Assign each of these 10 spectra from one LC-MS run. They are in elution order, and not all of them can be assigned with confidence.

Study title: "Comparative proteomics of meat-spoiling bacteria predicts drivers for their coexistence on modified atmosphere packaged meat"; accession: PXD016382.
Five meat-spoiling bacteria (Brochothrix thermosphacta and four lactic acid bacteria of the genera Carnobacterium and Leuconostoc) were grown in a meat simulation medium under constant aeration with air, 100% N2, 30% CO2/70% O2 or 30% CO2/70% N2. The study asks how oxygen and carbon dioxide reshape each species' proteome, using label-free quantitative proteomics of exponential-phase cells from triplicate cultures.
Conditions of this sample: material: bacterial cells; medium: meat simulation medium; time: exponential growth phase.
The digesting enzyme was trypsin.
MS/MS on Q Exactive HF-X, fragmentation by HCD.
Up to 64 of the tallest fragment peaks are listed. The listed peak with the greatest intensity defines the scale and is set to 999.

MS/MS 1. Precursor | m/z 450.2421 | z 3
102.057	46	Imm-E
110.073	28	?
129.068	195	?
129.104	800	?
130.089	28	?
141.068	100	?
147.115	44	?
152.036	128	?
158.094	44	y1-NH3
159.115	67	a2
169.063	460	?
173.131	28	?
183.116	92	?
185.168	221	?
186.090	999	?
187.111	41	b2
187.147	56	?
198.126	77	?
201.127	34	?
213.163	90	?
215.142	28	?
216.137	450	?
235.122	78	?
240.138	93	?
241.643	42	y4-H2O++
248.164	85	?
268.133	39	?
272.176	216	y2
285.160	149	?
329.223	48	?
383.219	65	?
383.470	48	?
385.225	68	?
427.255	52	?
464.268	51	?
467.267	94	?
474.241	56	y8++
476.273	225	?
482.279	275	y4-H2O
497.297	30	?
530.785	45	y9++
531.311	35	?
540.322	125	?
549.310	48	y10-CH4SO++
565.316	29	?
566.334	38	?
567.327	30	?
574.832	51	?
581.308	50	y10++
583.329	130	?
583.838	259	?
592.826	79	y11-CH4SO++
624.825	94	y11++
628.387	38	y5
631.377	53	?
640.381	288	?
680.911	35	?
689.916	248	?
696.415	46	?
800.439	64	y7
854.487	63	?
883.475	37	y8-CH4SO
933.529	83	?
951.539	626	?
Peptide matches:
  VSTLM(ox)GDKVEPR picked at isotope +1 | 0.90
PTMs: oxidation on M5; Explained intensity: 15%; Order not fixed by the main ion series: G6-D7, K8-E10, P11-R12

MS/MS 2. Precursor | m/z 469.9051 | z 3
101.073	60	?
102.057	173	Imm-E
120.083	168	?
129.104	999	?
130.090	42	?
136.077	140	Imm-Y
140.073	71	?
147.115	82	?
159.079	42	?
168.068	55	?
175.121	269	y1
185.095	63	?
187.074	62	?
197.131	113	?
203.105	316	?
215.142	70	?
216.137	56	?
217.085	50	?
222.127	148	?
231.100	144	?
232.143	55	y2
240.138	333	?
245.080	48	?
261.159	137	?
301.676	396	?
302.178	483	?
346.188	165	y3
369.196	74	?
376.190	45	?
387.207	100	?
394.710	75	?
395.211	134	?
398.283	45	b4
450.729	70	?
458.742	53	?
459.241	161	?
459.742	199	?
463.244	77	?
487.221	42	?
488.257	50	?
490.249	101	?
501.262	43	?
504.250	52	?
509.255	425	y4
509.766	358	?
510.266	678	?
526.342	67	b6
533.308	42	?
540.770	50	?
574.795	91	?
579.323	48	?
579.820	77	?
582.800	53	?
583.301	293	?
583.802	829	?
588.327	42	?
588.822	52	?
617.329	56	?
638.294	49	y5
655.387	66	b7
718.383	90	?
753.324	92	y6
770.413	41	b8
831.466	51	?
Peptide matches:
  KLGVAGEN(deam)EYNGR | 0.90
PTMs: deamidation on N8; Explained intensity: 17%; Order not fixed by the main ion series: K1-V4, A5-G6

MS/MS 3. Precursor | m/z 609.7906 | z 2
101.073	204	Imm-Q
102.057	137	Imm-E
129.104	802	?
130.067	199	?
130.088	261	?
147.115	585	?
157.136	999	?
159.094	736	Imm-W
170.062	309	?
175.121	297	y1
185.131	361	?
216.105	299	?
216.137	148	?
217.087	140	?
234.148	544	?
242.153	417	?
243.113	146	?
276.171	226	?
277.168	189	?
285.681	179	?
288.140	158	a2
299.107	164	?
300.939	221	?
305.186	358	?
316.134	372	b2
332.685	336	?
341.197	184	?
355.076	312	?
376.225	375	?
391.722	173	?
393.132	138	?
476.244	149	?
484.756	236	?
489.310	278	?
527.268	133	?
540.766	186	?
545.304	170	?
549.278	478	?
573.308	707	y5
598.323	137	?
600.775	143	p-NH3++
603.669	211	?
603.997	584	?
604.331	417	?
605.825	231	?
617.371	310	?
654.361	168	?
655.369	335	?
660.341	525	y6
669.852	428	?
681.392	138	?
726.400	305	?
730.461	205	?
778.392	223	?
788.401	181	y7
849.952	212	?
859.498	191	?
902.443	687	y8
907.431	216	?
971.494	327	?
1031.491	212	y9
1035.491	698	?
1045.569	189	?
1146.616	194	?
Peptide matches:
  WENQSPSVDR picked at isotope +1 | 0.99
PTMs: none; Explained intensity: 22%; Source protein: XRE family transcriptional regulator (CKN69_05220, A0A2R8A411); Taxon: Carnobacterium divergens; Order not fixed by the main ion series: P6-D9

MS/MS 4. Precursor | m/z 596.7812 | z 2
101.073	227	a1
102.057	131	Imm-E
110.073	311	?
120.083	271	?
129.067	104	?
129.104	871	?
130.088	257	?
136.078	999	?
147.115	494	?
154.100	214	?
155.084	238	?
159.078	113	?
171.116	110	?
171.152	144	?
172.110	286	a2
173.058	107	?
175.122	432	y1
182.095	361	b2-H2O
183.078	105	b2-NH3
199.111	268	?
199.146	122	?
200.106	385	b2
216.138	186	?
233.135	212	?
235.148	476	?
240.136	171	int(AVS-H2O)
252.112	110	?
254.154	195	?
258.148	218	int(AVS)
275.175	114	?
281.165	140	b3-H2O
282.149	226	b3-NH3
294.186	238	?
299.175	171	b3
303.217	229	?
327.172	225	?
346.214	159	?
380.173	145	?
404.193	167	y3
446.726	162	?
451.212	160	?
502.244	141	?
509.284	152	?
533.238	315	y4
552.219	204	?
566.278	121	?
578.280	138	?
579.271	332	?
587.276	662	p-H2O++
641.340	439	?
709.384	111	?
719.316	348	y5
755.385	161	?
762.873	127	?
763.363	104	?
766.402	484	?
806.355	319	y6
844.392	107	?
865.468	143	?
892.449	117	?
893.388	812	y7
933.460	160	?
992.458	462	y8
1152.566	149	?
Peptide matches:
  QAVSSWENDR picked at isotope +1 | 0.99
PTMs: none; Explained intensity: 36%; Order not fixed by the main ion series: Q1-A2, N8-D9

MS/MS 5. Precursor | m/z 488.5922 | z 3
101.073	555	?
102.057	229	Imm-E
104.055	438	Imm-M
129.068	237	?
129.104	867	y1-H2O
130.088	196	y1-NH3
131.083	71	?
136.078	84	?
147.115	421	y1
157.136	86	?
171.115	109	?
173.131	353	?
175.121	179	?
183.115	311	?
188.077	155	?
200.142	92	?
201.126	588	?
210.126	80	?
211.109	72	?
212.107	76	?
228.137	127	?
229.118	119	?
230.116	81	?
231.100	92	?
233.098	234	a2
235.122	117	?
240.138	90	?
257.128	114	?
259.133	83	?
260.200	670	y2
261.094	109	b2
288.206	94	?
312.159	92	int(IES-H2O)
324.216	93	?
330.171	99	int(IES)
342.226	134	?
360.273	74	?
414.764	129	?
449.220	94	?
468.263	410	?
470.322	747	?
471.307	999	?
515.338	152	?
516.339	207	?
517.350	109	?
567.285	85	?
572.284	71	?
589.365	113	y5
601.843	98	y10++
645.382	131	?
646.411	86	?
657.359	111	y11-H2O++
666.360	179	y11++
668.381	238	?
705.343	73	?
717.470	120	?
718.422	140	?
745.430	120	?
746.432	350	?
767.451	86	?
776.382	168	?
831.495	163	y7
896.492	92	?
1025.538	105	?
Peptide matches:
  MENEKIESLEIK picked at isotope +1 | 0.99
PTMs: none; Explained intensity: 31%; Source protein: Antitoxin (CKN69_09015, A0A2R7ZVR0); Taxon: Carnobacterium divergens; Order not fixed by the main ion series: N3-K5, I6-E7, S8-E10

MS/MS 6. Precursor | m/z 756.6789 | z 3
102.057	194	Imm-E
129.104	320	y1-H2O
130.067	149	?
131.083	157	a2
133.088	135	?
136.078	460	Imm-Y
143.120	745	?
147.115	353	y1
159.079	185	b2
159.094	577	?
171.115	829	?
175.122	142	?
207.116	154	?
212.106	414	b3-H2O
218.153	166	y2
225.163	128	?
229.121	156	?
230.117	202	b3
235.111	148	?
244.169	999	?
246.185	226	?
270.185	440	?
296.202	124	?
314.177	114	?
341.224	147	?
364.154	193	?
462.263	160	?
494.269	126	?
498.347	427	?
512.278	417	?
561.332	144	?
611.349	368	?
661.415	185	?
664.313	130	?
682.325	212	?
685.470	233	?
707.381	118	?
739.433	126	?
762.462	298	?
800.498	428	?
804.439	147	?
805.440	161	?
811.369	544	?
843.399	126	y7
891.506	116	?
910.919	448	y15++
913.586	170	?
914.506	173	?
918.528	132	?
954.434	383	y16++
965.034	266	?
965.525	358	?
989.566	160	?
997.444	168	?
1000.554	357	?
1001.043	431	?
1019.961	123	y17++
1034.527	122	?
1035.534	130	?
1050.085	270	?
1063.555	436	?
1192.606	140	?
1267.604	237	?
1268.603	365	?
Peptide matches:
  ASAMSPYMN(deam)DKEVFDEYAAK | 0.80

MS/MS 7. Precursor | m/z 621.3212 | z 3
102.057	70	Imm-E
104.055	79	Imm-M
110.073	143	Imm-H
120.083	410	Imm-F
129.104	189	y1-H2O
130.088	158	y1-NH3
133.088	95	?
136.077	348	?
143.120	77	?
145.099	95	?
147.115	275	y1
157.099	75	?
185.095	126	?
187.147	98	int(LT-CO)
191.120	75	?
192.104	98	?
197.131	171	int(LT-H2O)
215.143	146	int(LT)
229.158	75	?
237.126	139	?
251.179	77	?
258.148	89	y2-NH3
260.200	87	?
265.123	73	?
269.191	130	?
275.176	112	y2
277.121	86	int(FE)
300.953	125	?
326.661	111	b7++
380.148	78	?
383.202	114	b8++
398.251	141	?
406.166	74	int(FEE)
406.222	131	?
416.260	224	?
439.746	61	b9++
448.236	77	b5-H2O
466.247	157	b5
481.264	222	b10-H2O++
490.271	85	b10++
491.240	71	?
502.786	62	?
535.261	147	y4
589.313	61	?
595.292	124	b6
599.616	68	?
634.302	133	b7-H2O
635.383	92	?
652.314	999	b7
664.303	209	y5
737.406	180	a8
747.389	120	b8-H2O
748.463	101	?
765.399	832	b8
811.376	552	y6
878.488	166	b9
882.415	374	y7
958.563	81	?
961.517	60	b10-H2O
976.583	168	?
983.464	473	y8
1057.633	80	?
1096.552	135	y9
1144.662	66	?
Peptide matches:
  HGATVEGILTAFEEMQK picked at isotope +1 | 0.99
PTMs: none; Explained intensity: 70%; Source protein: DegV family protein (CKN69_00310, A0A2R7ZY11); Taxon: Carnobacterium divergens; Order not fixed by the main ion series: H1-V5, E14-M15

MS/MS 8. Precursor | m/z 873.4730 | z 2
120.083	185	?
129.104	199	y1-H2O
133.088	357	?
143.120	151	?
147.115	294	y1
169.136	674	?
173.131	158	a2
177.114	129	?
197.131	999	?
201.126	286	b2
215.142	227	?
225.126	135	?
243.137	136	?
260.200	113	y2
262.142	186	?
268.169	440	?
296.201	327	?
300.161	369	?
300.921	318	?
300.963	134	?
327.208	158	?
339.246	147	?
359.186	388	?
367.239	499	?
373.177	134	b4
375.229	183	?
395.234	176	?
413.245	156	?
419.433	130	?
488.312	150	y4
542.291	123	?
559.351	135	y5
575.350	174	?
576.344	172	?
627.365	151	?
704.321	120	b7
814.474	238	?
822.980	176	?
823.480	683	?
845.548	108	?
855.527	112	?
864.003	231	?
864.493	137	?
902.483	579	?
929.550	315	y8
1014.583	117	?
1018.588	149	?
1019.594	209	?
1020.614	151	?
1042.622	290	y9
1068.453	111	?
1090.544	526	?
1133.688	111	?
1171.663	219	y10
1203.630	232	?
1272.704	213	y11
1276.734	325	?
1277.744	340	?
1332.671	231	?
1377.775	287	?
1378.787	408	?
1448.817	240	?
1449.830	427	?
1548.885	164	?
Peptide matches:
  ISGN(deam)TTELEQLADLLK | 0.90
PTMs: deamidation on N4; Explained intensity: 16%; Source protein: N-acetyltransferase domain-containing protein (CKN69_01220, A0A7Z8G5A2); Taxon: Carnobacterium divergens; Order not fixed by the main ion series: I1-S2, G3-N4, E9-L11, D13-L14

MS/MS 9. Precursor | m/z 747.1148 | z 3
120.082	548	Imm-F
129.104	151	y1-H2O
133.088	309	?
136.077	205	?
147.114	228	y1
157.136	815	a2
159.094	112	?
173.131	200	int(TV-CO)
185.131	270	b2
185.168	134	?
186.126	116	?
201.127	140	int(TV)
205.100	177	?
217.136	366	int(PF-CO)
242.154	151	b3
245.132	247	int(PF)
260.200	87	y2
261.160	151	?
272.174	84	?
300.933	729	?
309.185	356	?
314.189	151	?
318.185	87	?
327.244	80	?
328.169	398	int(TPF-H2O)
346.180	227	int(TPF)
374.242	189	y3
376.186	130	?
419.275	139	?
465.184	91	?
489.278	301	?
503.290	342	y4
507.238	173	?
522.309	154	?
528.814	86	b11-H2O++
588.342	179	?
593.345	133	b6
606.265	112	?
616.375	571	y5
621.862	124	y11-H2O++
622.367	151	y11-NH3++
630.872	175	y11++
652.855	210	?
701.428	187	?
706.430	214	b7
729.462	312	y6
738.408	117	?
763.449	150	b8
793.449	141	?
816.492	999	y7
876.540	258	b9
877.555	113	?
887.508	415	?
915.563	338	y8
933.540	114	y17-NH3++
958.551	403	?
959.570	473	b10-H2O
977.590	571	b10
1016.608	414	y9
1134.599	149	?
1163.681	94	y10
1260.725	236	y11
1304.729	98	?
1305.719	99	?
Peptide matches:
  AIGITHIGLTPFTVSLIENLK picked at isotope +2 | 0.99
PTMs: none; Explained intensity: 62%; Source protein: Fatty acid-binding protein DegV (CKN69_09495, A0A7Z8CX10); Taxon: Carnobacterium divergens; Order not fixed by the main ion series: A1-I2, I4-H6

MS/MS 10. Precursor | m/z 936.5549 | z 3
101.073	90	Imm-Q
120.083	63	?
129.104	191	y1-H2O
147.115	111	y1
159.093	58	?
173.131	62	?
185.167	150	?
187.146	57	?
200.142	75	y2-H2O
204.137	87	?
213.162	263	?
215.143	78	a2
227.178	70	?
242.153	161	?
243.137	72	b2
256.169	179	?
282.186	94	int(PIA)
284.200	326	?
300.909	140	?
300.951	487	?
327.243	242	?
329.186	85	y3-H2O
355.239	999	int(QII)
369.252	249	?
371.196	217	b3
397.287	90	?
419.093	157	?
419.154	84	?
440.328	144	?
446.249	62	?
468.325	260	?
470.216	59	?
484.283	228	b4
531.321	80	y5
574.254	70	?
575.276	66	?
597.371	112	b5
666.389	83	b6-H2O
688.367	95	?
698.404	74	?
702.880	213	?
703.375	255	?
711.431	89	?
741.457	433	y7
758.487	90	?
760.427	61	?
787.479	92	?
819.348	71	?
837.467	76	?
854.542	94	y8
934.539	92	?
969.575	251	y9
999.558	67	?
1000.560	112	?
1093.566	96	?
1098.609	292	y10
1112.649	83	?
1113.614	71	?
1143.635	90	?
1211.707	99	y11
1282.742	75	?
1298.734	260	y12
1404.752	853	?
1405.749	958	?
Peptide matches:
  LEQIISIAKPAMVISIEDLPIALEAK picked at isotope +2 | 0.90
PTMs: none; Explained intensity: 35%; Source protein: D-alanine--D-alanyl carrier protein ligase (dltA, A0AAW8RBK6); Taxon: Carnobacterium divergens; Order not fixed by the main ion series: L1-E2, S6-I14, P20-I21, A22-A25